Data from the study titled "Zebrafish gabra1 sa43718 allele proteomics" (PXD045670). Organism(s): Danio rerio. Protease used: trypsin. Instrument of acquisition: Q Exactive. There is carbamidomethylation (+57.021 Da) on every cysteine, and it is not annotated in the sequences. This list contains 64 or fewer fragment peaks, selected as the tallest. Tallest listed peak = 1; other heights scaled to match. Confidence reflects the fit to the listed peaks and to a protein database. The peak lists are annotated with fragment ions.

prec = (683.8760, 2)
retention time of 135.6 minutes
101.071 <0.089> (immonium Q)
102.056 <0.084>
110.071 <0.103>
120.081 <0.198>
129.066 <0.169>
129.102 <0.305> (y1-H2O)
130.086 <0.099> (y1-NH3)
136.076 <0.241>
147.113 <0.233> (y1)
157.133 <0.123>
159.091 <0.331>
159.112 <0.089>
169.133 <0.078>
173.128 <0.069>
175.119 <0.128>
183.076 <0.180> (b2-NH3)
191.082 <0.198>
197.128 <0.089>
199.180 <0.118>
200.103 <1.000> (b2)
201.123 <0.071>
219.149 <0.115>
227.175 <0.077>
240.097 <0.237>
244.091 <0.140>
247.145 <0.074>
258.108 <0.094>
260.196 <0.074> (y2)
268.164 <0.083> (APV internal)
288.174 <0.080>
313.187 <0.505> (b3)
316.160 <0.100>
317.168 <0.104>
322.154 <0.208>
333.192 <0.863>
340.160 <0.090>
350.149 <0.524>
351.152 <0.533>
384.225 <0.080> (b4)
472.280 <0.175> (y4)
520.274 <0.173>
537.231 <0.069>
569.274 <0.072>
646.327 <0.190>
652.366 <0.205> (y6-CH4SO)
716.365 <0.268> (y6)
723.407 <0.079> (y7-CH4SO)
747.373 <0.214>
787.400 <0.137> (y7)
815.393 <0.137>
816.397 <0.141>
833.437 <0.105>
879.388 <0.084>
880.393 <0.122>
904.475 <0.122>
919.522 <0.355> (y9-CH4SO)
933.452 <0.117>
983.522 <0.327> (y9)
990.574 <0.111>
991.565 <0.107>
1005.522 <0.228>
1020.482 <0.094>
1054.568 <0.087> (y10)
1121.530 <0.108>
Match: AQIAPVAPM[+15.9949]PDLK - 0.99
PTMs: oxidation on M9
Error: +3.5 ppm
Intensity explained: 36%
Bond coverage: 8 of 12
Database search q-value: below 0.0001
Taxon: Danio rerio
Stretches of unproven order: A1-Q2, P5-V6, P8-M9, P10-D11